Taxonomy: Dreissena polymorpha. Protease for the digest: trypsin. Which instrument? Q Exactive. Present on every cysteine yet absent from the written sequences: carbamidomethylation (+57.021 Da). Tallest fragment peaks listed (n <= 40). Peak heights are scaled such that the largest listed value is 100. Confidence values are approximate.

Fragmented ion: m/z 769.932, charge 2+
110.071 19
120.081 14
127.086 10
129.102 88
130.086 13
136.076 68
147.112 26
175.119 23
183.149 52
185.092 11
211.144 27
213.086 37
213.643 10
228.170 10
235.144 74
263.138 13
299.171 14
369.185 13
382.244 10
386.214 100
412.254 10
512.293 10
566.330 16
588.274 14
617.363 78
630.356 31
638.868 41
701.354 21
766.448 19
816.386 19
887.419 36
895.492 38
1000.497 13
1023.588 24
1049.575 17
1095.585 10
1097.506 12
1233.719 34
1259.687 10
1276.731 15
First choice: not identified
Neutral mass: 1537.849 Da